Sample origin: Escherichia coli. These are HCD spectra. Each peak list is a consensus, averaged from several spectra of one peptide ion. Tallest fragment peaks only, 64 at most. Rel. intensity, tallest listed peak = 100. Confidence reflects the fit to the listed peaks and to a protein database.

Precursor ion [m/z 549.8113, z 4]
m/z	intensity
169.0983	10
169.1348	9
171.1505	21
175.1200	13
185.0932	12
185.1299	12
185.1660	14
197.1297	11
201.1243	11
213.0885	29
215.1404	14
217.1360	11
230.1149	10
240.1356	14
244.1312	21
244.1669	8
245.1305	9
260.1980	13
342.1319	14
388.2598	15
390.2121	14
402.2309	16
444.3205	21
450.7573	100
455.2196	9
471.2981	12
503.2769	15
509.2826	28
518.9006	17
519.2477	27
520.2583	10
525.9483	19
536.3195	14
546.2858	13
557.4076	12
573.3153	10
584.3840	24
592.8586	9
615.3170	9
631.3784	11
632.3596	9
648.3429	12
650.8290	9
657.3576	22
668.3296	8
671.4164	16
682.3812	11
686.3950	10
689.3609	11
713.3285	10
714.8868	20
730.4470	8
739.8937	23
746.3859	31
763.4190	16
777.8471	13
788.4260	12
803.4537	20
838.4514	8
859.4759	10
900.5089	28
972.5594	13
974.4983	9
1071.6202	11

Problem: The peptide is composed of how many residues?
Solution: A total of 21 residues.

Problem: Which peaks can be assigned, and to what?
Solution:
mz,ion
260.20,y2
342.13,internal PDE
388.26,y4
455.22,internal PDEI
471.30,b5
503.28,y5
509.28,y14+++
536.32,y10++
584.38,b6
592.86,y11++
631.38,y6
668.33,internal PDEIVN
671.42,b7
714.89,y13++
730.45,y7
763.42,y14++
972.56,y9
1071.62,y10

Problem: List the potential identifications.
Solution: KALTGLSPDEIVNQVKDAGLK
ID confidence: 99%
Other contenders: none close